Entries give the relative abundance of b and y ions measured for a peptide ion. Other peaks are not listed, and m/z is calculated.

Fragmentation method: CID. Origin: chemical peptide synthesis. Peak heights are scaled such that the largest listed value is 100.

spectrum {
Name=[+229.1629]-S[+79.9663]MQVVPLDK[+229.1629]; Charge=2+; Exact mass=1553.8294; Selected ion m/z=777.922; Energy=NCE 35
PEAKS
{376.276, 47} (y1+)
{397.169, 6} (b1+)
{400.758, 2} (y5++)
{491.303, 9} (y2+)
{514.321, 1} (y7++)
{604.387, 2} (y3+)
{656.268, 12} (b3+)
{701.440, 100} (y4+)
{755.336, 38} (b4+)
{800.508, 32} (y5+)
{854.404, 59} (b5+)
{899.576, 14} (y6+)
{1027.635, 5} (y7+)
{1064.541, 3} (b7+)
{1158.675, 15} (y8+)
{1179.568, 20} (b8+)
}

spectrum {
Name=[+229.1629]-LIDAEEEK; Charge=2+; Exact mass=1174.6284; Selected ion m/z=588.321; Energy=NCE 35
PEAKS
{276.155, 17} (y2+)
{343.254, 7} (b1+)
{405.198, 7} (y3+)
{417.198, 2} (y7++)
{456.338, 8} (b2+)
{534.241, 2} (y4+)
{571.365, 100} (b3+)
{605.278, 53} (y5+)
{642.402, 14} (b4+)
{720.305, 4} (y6+)
{771.445, 44} (b5+)
{833.389, 8} (y7+)
{900.488, 76} (b6+)
{1029.530, 35} (b7+)
}

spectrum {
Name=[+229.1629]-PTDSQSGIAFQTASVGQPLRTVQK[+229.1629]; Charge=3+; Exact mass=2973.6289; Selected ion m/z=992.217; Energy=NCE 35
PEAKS
{352.729, 3} (y4++)
{376.276, 13} (y1+)
{487.321, 5} (y6++)
{504.334, 5} (y2+)
{535.848, 5} (y7++)
{543.298, 34} (b3+)
{599.877, 3} (y8++)
{603.403, 3} (y3+)
{628.388, 5} (y9++)
{630.330, 3} (b4+)
{677.922, 3} (y10++)
{704.450, 8} (y4+)
{721.438, 5} (y11++)
{756.957, 11} (y12++)
{758.388, 13} (b5+)
{807.480, 8} (y13++)
{845.420, 8} (b6+)
{860.552, 16} (y5+)
{871.510, 8} (y14++)
{902.442, 16} (b7+)
{945.044, 16} (y15++)
{973.636, 32} (y6+)
{980.562, 18} (y16++)
{1015.526, 16} (b8+)
{1037.104, 5} (y17++)
{1065.615, 5} (y18++)
{1070.688, 16} (y7+)
{1086.563, 13} (b9+)
{1109.131, 18} (y19++)
{1136.100, 5} (b20++)
{1173.161, 8} (y20++)
{1186.624, 3} (b21++)
{1198.747, 5} (y8+)
{1216.677, 100} (y21++)
{1233.631, 11} (b10+)
{1236.158, 11} (b22++)
{1255.768, 13} (y9+)
{1274.190, 5} (y22++)
{1300.188, 13} (b23++)
{1324.714, 5} (y23++)
{1354.837, 11} (y10+)
{1361.690, 5} (b11+)
{1441.869, 8} (y11+)
{1512.906, 5} (y12+)
{1613.954, 3} (y13+)
{1889.081, 3} (y15+)
{1904.955, 3} (b17+)
}

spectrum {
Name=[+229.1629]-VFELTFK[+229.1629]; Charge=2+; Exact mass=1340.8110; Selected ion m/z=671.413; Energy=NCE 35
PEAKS
{329.239, 46} (b1+)
{369.242, 1} (y4++)
{376.276, 25} (y1+)
{476.307, 22} (b2+)
{507.297, 6} (y6++)
{523.344, 41} (y2+)
{605.350, 83} (b3+)
{624.392, 64} (y3+)
{718.434, 38} (b4+)
{737.476, 56} (y4+)
{819.481, 25} (b5+)
{866.518, 35} (y5+)
{966.550, 9} (b6+)
{1013.587, 100} (y6+)
}

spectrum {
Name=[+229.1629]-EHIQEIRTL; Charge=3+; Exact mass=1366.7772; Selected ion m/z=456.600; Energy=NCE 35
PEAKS
{233.150, 2} (y2+)
{248.639, 8} (b2++)
{305.182, 10} (b3++)
{359.213, 8} (b1+)
{369.211, 34} (b4++)
{380.222, 7} (y6++)
{389.251, 7} (y3+)
{433.732, 10} (b5++)
{436.764, 22} (y7++)
{490.274, 1} (b6++)
{496.272, 100} (b2+)
{502.335, 19} (y4+)
{505.293, 1} (y8++)
{568.325, 2} (b7++)
{609.356, 24} (b3+)
{618.849, 5} (b8++)
{631.377, 50} (y5+)
{759.436, 36} (y6+)
{872.520, 2} (y7+)
}

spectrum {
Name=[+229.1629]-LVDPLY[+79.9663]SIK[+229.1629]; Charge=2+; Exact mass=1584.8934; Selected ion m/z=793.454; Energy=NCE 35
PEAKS
{343.254, 9} (b1+)
{376.276, 8} (y1+)
{442.323, 12} (b2+)
{489.360, 2} (y2+)
{557.350, 100} (b3+)
{576.392, 3} (y3+)
{767.486, 2} (b5+)
{819.422, 3} (y4+)
{932.506, 4} (y5+)
{1010.516, 2} (b6+)
{1029.558, 96} (y6+)
{1144.585, 12} (y7+)
{1210.632, 2} (b8+)
{1243.654, 5} (y8+)
}

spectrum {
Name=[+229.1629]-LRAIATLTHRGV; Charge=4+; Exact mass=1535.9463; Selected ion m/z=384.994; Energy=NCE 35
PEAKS
{175.108, 1} (y2+)
{234.638, 21} (y4++)
{250.181, 5} (b2++)
{285.161, 15} (y5++)
{285.700, 13} (b3++)
{331.209, 12} (y3+)
{341.703, 15} (y6++)
{342.242, 7} (b4++)
{343.254, 2} (b1+)
{346.873, 2} (y10+++)
{377.760, 11} (b5++)
{402.922, 2} (b9+++)
{428.284, 76} (b6++)
{454.956, 5} (b10+++)
{468.268, 52} (y4+)
{473.963, 14} (b11+++)
{484.826, 100} (b7++)
{499.355, 1} (b2+)
{519.806, 2} (y10++)
{535.350, 21} (b8++)
{569.315, 26} (y5+)
{570.393, 8} (b3+)
{855.561, 2} (b6+)
}

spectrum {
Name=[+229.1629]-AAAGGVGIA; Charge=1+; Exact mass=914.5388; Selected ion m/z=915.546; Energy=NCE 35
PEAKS
{301.207, 5} (b1+)
{372.244, 11} (b2+)
{443.282, 14} (b3+)
{500.303, 11} (b4+)
{557.324, 29} (b5+)
{656.393, 47} (b6+)
{713.414, 57} (b7+)
{826.498, 100} (b8+)
}